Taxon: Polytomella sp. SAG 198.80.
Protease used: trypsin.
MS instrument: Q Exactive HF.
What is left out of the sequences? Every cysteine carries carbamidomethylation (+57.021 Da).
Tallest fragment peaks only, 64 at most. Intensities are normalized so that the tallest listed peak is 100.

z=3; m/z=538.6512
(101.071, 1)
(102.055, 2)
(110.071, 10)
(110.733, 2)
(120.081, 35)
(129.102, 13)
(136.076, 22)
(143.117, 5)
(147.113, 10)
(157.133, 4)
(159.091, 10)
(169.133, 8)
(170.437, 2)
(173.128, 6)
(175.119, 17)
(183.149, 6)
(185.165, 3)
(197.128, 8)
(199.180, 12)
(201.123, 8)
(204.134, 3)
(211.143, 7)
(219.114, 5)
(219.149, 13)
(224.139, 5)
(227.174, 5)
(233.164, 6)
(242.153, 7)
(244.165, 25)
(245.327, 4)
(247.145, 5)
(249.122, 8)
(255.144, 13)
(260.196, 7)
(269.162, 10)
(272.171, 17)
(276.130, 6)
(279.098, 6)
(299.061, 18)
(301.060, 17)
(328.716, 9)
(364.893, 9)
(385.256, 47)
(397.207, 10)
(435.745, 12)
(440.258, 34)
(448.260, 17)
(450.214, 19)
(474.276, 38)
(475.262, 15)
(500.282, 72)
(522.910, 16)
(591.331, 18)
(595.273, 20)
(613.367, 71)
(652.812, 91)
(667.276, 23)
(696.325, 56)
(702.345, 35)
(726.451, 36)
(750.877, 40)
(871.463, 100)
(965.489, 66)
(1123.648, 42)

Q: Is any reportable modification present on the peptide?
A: Modifications to report: none.

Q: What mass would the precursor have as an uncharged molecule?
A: It is 1612.932 Da, since (m/z − 1.00728) × 3 gives that value.

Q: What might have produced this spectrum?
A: QIIHPLADLLDIPR
Assignment confidence: 0.99
Not ruled out: none in contention

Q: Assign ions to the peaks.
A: 175.12 [y1 +R] | 272.17 [y2 +P] | 385.26 [y3 +I] | 500.28 [y4 +D] | 613.37 [y5 +L] | 726.45 [y6 +L] | 242.15 [b2 +QI] | 255.14 [y2-NH3] | 224.14 [b2-H2O] | 475.26 [b4-NH3] | 871.46 [b8-NH3] | 435.75 [b8-H2O²⁺] | 101.07 [a1] | 397.21 [internal PLAD] | 110.07 [Imm-H]

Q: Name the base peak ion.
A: The peak at m/z 871.463 comes from b8-NH3, that is, the first 8 residues (QIIHPLAD), charge 1+ after loss of ammonia.

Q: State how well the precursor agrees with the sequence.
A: The calculated value is m/z 538.6506, and the resulting error is +1.0 ppm.

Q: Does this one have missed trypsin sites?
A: None.